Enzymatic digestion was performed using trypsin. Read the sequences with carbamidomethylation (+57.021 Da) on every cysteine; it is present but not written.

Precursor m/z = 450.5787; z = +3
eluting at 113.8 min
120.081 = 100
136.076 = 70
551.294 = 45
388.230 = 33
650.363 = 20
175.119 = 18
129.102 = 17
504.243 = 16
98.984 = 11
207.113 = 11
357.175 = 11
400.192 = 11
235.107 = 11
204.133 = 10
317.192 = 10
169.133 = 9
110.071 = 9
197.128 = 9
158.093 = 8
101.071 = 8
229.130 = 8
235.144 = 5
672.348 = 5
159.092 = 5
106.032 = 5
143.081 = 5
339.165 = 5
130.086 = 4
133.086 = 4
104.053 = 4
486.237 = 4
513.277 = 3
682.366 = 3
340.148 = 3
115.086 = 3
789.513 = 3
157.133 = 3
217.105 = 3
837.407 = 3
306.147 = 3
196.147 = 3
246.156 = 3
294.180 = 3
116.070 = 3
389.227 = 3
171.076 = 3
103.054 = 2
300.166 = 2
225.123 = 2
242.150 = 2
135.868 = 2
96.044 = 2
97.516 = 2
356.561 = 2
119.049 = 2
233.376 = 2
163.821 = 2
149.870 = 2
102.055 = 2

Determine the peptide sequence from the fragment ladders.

The precursor ion at m/z 450.5787 carries charge 3+, so its neutral mass is 1348.714 Da.

From a start of water plus a proton (19.018), the y ions read from the C-terminal end:
y1 175.119: +156.101 = R
y2 246.156: +71.037 = A
y3 317.192: +71.036 = A
y4 388.230: +71.038 = A
y5 551.294: +163.064 = Y
y6 650.363: +99.069 = V
Mass difference, last y ion to MH+: 699.36 = residues not identified by this step

b series (read from the N-terminus; start 1.007, a proton):
b2 242.150: +241.143 = a gap that fits L/I + Q (order open)
b3 357.175: +115.025 = D
b4 504.243: +147.068 = F

The complement of y 650.363 lies 196.12 from b 504.243: a gap that fits P + V (order open)

These steps get as far as <241.143>DF<196.12>VYAAAR, leaving the gaps open.

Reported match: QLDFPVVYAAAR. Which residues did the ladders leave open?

241.143 = QL (calculated 241.143)
196.12 = PV (calculated 196.121)
Peptide mass: 1348.714 Da (calculated).

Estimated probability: 99%
Ion assignments: 175.119 = y1 +R, 246.156 = y2 +A, 317.192 = y3 +A, 388.230 = y4 +A, 551.294 = y5 +Y, 650.363 = y6 +V, 242.150 = b2 +QL, 357.175 = b3 +D, 504.243 = b4 +F, 158.093 = y1-NH3, 229.130 = y2-NH3, 300.166 = y3-NH3, 225.123 = b2-NH3, 339.165 = b3-H2O, 340.148 = b3-NH3, 486.237 = b4-H2O, 101.071 = a1, 115.086 = int. AA-CO, 143.081 = int. AA, 169.133 = int. PV-CO, 197.128 = int. PV, 207.113 = int. YA-CO, 235.107 = int. YA, 306.147 = int. YAA, 120.081 = Imm-F, 136.076 = Imm-Y